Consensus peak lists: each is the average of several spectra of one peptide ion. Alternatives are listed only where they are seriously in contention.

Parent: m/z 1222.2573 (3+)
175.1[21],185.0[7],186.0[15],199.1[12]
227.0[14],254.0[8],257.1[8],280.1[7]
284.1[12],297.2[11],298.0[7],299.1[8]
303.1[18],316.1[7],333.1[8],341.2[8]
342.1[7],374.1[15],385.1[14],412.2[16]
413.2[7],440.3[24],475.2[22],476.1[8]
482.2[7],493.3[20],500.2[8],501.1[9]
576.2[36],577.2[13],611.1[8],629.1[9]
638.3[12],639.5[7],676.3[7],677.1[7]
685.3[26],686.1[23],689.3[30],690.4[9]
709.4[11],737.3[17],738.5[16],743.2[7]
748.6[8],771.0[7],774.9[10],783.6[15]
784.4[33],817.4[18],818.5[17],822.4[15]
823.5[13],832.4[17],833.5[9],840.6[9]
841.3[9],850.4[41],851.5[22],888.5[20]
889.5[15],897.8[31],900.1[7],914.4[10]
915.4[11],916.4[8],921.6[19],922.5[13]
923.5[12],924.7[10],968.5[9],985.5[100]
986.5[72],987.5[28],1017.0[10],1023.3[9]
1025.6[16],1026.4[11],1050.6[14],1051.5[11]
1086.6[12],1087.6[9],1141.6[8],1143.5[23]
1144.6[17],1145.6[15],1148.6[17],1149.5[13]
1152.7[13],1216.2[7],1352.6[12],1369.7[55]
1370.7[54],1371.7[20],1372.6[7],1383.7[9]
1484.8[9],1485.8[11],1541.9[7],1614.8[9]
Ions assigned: y1 +R 175.1, y2 +Q 303.1, y3 +A 374.1, y4 +T 475.2, y5 +T 576.2, y6 +L 689.3, y7 +Q 817.4, y8 +A 888.5, y9 +P 985.5, y9²⁺ 493.3, y10 +T 1086.6, y11 +G 1143.5, y13 +PE 1369.7, y13²⁺ 685.3, y14 +D 1484.8, b2 +RP 254.0, b3 +S 341.2, b4 +V 440.3, b6 +PT 638.3, b7 +V 737.3, b8 +I 850.4, b9 +A 921.6, b10 +E 1050.6, b15²⁺ 784.4, b16²⁺ +N 841.3, b17²⁺ +I 897.8, b20²⁺ +AN(+0.98)A 1026.4, b22²⁺ +ED 1148.6, y13-NH3 1352.6, a4 412.2, a7 709.4, a8 822.4, b8-H2O or b16-H2O²⁺ 832.4, precursor-H2O³⁺ 1216.2, y4 isotope 476.1, y5 isotope 577.2, y6 isotope 690.4, b8 isotope 851.5, b9 isotope 922.5, y9 isotope 986.5, b10 isotope 1051.5, y10 isotope 1087.6, y11 isotope 1144.6, y13 isotope 1370.7
What it could be:
  RPSVPTVIAETDDN(+0.98)ANIAN(+0.98)AEDPEGTPAQLTTAQR - 60%
  RPSVPTVIAETDDNAN(+0.98)IAN(+0.98)AEDPEGTPAQLTTAQR - 20%
  RPSVPTVIAETDDN(+0.98)ANIANAEDPEGTPAQ(+0.98)LTTAQR - 5%
  RPSVPTVIAETDDN(+0.98)AN(+0.98)IANAEDPEGTPAQLTTAQR - 5%
Same sequence; the site is what is uncertain.

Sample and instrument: Organism of origin: Zea mays. Fragmentation | HCD. Fragment masses are of low resolution, good to about 0.5 m/z.